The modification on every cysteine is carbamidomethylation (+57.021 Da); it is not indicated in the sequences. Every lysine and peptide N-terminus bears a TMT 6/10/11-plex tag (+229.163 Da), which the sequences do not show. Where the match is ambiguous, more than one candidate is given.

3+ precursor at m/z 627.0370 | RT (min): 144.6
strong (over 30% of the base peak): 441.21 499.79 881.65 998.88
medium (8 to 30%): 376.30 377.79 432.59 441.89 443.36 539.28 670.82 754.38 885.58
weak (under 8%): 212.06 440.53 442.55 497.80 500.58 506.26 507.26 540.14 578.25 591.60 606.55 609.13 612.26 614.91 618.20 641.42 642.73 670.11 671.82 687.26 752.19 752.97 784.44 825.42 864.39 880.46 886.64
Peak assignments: 376.30 = y1 +K, 539.28 = y2 +Y, 784.44 = y4 +NM, 881.65 = y5 +P, 441.21 = y5 2+, 497.80 = y6 2+ +I, 641.42 = b4, 754.38 = b5 +L, 377.79 = b5 2+, 885.58 = b6 +M, 443.36 = b6 2+, 998.88 = b7 +I, 499.79 = b7 2+, 670.82 = b10 2+ +PNM, 864.39 = y5-NH3, 540.14 = y2 iso1, 886.64 = b6 iso1
Best match: QGLLLMIPNMYK
Posterior probability: 99%
Modified residues: only the fixed ones
Precursor error: +0.8 ppm
Observed mass: 1878.089 Da

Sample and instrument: Source species: Paratrimastix pyriformis. Conditions of this sample: material: cells; tmt channels: differential centrifugation subcellular fractions (LOPIT). Digestion enzyme: trypsin. Tandem mass spectra were obtained on Orbitrap Fusion by means of CID fragmentation. Low-resolution MS/MS; allow 0.5 m/z on fragment masses.